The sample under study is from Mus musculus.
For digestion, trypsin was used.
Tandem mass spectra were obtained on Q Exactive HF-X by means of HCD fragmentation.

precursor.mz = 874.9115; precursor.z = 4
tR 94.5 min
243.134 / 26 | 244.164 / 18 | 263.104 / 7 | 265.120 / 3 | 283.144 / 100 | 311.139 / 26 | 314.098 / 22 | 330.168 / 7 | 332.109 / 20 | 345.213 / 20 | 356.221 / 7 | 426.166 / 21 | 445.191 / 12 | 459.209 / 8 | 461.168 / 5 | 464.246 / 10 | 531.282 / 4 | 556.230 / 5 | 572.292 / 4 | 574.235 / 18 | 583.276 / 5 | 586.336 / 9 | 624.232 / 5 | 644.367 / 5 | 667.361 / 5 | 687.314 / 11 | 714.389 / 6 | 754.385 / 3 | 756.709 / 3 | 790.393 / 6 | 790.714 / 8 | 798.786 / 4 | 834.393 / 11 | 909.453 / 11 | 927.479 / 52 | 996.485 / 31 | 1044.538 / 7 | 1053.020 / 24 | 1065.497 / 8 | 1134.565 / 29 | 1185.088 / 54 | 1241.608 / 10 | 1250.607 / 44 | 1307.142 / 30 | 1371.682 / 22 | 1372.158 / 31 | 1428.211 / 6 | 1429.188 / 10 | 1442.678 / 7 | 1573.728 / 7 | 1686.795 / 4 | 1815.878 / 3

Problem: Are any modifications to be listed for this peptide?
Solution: No, there is none to report.

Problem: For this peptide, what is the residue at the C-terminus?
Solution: K, that is, lysine.

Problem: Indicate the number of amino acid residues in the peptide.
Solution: It contains 29 residues.

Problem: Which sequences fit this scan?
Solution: YFDSELELMTYINENWDRLHPGELADTPK (99%)

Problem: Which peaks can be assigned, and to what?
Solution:
EL internal	243.13
y2	244.16
FD internal	263.10
TY internal	265.12
a2	283.14
b2	311.14
DSE-18 internal	314.10
SEL internal	330.17
DSE internal	332.11
y3	345.21
LEL internal	356.22
b3	426.17
DSEL internal	445.19
SELE internal	459.21
y9^2	464.25
y5	531.28
PGELAD internal	583.28
b5-18	624.23
y6	644.37
y12^2	667.36
y19^3	756.71
y20^3	790.39
y9-18	909.45
y9	927.48
y17^2	996.49
y18^2	1053.02
y19^2	1134.57
y20^2	1185.09
y21-18^2	1241.61
y21^2	1250.61
y22^2	1307.14
y23^2	1371.68
y24^2	1428.21